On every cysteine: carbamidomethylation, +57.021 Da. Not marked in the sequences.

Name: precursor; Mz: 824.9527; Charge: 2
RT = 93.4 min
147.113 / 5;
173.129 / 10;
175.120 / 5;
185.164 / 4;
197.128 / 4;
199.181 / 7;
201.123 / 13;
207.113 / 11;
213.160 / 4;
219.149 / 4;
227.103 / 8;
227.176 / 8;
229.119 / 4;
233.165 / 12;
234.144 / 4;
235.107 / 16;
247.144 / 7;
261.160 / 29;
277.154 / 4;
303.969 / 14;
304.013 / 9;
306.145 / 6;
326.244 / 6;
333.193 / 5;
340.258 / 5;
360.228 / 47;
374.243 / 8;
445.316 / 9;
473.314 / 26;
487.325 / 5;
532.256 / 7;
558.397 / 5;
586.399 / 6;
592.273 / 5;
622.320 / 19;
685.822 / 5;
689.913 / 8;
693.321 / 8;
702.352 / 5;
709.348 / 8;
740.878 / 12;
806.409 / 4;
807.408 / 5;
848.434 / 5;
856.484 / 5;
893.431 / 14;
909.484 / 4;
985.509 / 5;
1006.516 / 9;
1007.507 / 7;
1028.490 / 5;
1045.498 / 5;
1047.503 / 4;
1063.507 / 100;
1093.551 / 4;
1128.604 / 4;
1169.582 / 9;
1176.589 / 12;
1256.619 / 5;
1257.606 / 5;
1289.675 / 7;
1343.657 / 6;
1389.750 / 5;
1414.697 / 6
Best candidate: LFVLLPEQSPGSFSK - 99%
Monoisotopic mass: 1647.8872 Da | Mass error: +2.2 ppm | Share of listed intensity explained: 60% | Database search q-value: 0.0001 | Observed mass: 1647.891 Da | Order taken from the database: L1-F2, P6-Q8, P10-F13
Peak assignments:
147.11 y1
185.16 internal-VL-CO
199.18 internal-LL-CO
207.11 internal-SF-CO
213.16 internal-VL
219.15 internal-FV-CO
227.10 internal-PE
227.18 internal-LL
233.17 a2
234.14 y2
235.11 internal-SF
247.14 internal-FV
261.16 b2
326.24 internal-VLL
360.23 b3
445.32 a4
473.31 b4
532.26 y10++
586.40 b5
622.32 y6
709.35 y7
1045.50 y10-H2O
1063.51 y10
1176.59 y11
1289.68 y12

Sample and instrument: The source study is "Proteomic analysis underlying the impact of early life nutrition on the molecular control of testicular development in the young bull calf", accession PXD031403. The biological source of the sample is Bos taurus. The sample: material: testes parenchyma. The digestion used trypsin. Fragmentation: HCD; instrument: Q Exactive.